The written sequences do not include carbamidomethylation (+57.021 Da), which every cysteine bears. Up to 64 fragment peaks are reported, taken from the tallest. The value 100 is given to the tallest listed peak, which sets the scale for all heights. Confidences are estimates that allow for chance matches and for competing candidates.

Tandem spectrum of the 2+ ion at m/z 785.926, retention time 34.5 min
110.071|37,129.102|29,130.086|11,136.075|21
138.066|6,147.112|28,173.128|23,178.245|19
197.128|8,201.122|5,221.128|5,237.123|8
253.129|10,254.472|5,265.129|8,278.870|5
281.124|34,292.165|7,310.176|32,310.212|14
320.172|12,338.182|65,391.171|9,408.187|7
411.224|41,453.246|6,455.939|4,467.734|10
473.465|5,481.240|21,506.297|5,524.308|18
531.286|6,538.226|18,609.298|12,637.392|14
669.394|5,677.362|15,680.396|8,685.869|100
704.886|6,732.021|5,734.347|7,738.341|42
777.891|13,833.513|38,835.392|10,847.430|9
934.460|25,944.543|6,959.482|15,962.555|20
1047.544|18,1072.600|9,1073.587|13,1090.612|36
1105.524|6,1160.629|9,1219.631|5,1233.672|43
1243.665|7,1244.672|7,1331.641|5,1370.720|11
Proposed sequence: TVHE[Methyl]QEPVLLTYK [90%]
Elemental formula: C72H115N17O22
Calculated mass: 1569.8403 Da
Share of listed intensity explained: 84%
Bonds covered: 11 of 12
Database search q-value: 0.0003
Measured neutral mass: 1569.837 Da
Annotated peaks:
- 685.869: y11++
- 338.182: b3
- 1233.672: y10
- 738.341: b6
- 411.224: y3
- 833.513: y7
- 110.071: Imm-H
- 1090.612: y9
- 281.124: int(HE[Methyl])
- 310.176: y2
- 129.102: y1-H2O
- 147.112: y1
- 934.460: b8
- 173.128: a2
- 136.075: Imm-Y
- 481.240: b4
- 962.555: y8
- 1047.544: b9
- 538.226: int(HE[Methyl]QE)
- 524.308: y4
- 677.362: y11-NH3++
- 637.392: y5
- 310.212: int(PVL)
- 1073.587: y9-NH3
- 320.172: b3-H2O
- 609.298: b5
- 130.086: y1-NH3
- 1370.720: y11
- 835.392: b7
- 467.734: b8++
- 253.129: int(HE[Methyl]-CO)
- 1160.629: b10
- 1072.600: y9-H2O
- 197.128: int(PV)
- 1244.672: b11-H2O isotope
- 1243.665: b11-H2O
- 292.165: y2-H2O
- 944.543: y8-H2O
- 453.246: a4
- 506.297: y4-H2O
- 201.122: b2

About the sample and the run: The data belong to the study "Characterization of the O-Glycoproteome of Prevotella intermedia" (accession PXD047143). organism=Prevotella intermedia ATCC 25611 = DSM 20706. Conditions of this sample: strain: ATCC 25611. Proteolytic enzyme: trypsin. The experiment used Orbitrap Fusion Lumos as its mass spectrometer.